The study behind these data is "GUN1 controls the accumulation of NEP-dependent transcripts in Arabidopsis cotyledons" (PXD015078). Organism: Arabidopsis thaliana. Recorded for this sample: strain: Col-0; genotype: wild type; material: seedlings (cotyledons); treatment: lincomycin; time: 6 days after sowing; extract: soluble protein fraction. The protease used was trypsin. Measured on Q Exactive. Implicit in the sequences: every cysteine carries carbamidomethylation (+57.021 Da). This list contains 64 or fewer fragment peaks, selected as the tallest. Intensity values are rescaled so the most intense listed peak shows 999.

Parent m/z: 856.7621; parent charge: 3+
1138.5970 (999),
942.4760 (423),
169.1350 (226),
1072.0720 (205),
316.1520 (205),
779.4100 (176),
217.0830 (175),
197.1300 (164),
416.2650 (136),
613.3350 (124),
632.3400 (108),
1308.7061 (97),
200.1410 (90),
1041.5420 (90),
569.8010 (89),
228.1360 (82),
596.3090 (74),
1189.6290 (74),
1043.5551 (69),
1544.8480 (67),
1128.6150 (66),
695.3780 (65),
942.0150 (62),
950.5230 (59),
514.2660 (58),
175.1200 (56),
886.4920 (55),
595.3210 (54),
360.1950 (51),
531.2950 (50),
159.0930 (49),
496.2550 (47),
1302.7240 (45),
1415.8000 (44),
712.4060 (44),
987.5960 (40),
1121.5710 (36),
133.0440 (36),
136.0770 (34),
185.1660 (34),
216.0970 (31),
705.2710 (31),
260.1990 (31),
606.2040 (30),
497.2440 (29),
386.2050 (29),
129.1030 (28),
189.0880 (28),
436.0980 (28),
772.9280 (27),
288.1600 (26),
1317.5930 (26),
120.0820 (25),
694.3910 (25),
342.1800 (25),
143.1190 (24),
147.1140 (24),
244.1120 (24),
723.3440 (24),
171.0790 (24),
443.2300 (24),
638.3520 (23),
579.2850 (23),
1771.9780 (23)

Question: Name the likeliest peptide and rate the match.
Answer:
1. NLNTAVVDCCIGIPVYFTDLQR, 99%

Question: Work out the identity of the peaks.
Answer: 120.08 imm F, 133.04 imm C(cam), 136.08 imm Y, 169.14 int PV-CO, 175.12 y1, 189.09 int TD-CO, 197.13 int PV, 200.14 a2, 217.08 int TD, 228.14 b2, 342.18 b3, 360.20 int PVY, 386.21 int NTAV, 416.27 y3, 436.10 int DCC, 443.23 b4, 496.26 b5-H2O, 497.24 b5-NH3, 514.27 b5, 531.30 y4, 569.80 y9²⁺, 595.32 b6-H2O, 596.31 b6-NH3, 613.34 b6, 632.34 y5, 694.39 b7-H2O, 695.38 b7-NH3, 712.41 b7, 723.34 int PVYFTD, 779.41 y6, 942.48 y7, 1041.54 y8, 1121.57 y9-NH3, 1138.60 y9, 1308.71 y11, 1317.59 b12